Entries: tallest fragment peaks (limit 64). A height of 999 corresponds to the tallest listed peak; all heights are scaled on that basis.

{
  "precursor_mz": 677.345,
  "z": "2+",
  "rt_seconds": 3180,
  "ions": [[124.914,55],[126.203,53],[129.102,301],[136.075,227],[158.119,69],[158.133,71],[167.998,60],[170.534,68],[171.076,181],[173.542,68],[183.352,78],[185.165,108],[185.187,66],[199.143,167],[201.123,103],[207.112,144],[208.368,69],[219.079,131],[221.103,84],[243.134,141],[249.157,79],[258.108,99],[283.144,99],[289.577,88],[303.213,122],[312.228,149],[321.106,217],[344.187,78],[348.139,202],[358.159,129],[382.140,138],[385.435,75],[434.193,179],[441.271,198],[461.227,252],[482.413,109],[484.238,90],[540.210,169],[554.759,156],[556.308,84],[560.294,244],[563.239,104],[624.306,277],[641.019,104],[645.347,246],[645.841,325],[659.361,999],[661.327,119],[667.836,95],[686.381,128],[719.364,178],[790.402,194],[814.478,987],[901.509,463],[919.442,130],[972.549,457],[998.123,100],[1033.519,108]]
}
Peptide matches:
* SFM[Oxidation]ASPATIERK - 90%
Chemical formula: C58H96N16O19S
Matched intensity: 32%
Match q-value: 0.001
Neutral mass: 1352.675 Da
Residues whose order the peaks leave open: S1-F2, P6-E10, R11-K12
What each peak is:
- y1-H2O, 129.10
- a2, 207.11
- y2, 303.21
- b3, 382.14
- b5, 540.21
- y10++, 560.29
- prec-CH4SO++, 645.35
- y7, 814.48
- y8, 901.51
- y9, 972.55

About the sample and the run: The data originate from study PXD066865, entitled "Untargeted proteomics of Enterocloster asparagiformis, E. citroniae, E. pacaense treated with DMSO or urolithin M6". Recorded for this sample: material: cell lysate; treatment: vehicle (DMSO); time: 4 h. enzyme=trypsin. The peptides were measured on Orbitrap Fusion.